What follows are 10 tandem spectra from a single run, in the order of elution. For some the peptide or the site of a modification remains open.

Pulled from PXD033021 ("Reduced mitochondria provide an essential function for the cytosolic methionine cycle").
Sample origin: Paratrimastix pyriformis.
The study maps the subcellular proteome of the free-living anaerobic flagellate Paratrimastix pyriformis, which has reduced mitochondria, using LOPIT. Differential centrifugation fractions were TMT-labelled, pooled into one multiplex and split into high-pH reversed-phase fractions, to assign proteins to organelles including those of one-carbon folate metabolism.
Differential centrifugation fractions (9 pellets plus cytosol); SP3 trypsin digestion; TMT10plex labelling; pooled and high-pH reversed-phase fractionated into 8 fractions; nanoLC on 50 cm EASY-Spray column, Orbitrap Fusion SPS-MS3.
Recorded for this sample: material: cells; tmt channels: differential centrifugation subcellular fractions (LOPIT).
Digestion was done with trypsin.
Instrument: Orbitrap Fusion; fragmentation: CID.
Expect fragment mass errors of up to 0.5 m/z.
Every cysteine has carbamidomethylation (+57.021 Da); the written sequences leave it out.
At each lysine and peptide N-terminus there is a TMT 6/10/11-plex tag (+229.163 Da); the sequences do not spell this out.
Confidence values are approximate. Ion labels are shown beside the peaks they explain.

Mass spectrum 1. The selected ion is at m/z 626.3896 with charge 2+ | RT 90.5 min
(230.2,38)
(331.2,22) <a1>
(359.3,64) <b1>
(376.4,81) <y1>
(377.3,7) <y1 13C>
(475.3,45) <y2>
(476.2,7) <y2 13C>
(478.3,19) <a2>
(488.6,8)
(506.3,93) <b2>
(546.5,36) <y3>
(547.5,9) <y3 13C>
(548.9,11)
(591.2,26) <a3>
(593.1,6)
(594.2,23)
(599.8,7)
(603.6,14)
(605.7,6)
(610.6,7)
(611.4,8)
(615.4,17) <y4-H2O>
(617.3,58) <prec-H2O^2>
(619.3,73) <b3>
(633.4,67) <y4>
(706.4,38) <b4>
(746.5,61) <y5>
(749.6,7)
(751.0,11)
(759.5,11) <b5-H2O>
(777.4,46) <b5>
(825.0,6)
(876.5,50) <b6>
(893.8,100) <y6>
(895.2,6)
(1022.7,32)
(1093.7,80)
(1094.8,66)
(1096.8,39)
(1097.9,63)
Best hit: Q[+0.9840]FISAVK (0.99)

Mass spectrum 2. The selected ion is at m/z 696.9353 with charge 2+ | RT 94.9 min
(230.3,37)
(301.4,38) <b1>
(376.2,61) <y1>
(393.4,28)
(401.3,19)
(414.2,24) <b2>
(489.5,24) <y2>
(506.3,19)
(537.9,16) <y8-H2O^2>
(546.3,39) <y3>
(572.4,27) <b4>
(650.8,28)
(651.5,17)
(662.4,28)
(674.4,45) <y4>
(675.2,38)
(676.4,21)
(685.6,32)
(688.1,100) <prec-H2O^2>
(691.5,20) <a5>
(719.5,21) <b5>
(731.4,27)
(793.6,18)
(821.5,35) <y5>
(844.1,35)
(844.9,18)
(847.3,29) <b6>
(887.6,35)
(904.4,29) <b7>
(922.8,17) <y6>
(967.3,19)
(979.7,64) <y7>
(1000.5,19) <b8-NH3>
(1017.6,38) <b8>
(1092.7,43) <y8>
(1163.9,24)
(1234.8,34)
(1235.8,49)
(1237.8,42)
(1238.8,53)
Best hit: AIGTFQGIK (0.99)

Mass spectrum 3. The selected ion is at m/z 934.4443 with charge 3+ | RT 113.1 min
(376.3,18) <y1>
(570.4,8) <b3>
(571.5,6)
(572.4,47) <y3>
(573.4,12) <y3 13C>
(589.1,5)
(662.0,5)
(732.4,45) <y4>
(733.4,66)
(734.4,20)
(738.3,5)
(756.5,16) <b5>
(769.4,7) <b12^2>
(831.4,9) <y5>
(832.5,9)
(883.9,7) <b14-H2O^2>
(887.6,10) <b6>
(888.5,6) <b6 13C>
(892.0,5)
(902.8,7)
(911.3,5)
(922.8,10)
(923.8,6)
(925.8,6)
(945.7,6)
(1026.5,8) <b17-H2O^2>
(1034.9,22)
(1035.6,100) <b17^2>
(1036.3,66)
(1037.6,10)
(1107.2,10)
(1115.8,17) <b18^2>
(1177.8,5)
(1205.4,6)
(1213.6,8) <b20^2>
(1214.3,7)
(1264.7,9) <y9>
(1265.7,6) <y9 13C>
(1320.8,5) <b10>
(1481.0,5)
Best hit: IQVSVMDCTGCGSCAN[+0.9840]VCPVK (0.50)

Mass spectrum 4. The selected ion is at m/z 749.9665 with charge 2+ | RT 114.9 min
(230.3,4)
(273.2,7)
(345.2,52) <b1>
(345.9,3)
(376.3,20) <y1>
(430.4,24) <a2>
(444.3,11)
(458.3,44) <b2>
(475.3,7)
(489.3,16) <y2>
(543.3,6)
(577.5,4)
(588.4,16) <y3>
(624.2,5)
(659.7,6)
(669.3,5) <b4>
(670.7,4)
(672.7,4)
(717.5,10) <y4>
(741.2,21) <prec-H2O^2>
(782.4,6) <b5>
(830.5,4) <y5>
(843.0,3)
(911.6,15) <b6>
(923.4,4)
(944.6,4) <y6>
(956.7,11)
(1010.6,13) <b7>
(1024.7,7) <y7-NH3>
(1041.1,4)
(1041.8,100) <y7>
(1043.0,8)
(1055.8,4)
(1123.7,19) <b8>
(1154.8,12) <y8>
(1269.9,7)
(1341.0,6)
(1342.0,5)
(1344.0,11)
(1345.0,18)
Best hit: DIPNLQ[+0.9840]VIK (0.99)

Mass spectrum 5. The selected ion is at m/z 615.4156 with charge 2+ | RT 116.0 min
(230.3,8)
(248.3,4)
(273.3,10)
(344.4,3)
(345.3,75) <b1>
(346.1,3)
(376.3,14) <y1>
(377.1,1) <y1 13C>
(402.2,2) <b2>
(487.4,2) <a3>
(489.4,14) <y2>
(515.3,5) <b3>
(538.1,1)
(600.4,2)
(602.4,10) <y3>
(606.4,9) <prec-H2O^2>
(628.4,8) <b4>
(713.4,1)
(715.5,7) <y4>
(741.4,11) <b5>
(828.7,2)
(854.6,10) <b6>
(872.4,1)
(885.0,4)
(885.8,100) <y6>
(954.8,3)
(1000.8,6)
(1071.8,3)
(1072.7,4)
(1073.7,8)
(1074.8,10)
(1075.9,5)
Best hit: N[+0.9840]GLLIIK (0.99)

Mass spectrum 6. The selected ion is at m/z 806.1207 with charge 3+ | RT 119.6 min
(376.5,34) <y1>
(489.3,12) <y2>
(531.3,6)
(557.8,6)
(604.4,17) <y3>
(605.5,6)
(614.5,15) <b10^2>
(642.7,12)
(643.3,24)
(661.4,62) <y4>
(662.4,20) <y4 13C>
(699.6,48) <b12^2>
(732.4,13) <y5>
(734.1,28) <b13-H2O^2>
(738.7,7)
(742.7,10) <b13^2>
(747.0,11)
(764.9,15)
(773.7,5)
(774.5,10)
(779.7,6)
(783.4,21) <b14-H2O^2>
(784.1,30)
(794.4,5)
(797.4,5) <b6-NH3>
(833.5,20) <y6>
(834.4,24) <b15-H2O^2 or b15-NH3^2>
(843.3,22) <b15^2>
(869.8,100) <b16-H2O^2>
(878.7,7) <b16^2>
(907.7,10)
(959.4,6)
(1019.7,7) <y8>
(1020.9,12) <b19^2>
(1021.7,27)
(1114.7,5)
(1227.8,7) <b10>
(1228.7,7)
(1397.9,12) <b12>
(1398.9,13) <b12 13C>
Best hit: NIQTGANDALGISVTAGDLK (0.90)

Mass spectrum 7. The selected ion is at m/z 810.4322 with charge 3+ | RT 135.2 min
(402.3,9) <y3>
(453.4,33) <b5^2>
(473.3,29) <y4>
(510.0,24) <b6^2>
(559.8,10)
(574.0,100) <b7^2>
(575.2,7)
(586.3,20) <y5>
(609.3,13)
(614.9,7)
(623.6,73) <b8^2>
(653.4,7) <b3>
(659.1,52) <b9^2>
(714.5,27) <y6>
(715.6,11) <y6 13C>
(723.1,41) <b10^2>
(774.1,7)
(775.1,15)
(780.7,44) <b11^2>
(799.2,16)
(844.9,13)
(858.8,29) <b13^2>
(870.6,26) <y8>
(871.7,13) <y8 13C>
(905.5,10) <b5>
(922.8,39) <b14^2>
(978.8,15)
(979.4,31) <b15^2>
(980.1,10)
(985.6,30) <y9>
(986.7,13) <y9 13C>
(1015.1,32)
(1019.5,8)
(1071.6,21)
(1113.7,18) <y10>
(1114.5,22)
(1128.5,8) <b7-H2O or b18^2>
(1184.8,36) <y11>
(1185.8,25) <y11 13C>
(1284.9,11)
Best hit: EFFHDLQVAQN[+0.9840]GVQIALNR (0.95)

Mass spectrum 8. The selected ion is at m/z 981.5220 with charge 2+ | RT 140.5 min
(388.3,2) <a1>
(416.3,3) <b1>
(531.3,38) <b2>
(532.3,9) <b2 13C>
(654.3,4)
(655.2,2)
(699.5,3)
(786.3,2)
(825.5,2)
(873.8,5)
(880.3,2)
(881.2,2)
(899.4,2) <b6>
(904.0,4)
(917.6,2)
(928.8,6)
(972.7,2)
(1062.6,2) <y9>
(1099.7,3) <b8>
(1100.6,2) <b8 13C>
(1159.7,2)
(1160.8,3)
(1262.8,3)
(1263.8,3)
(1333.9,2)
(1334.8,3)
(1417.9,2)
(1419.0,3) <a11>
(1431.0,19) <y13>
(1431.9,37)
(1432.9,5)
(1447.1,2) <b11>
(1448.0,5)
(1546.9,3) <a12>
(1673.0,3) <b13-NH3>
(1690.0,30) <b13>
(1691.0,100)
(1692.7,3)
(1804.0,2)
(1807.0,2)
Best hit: WDPASLSIYAIQDPR via the M+1 peak (0.98)

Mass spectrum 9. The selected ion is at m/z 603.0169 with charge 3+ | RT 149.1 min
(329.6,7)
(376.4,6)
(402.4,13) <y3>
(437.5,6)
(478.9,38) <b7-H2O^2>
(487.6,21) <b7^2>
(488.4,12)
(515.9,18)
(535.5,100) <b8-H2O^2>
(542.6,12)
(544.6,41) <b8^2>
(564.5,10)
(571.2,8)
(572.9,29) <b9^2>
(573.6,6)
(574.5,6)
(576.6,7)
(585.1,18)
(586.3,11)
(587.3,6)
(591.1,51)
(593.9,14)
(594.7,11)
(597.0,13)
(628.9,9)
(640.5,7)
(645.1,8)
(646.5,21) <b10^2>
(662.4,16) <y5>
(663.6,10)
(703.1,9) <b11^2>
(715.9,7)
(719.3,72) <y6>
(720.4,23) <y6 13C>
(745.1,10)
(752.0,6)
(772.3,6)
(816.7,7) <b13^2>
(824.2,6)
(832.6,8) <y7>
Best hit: DLSSLQTIGFLNLR via the M+1 peak (0.90)

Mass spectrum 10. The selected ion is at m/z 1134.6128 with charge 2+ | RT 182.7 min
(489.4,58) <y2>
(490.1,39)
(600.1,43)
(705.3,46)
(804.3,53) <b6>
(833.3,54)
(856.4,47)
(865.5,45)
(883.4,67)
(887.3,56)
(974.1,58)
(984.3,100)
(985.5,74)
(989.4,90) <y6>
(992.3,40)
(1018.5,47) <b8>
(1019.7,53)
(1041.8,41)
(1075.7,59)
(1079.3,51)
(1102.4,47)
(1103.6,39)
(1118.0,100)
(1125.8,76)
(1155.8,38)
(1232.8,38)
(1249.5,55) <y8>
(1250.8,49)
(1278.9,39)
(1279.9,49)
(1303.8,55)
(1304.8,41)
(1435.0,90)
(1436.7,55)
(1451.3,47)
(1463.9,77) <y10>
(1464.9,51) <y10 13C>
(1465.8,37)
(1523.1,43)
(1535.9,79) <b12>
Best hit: VEGAFATIMEWANEIK via the M+1 peak (0.65)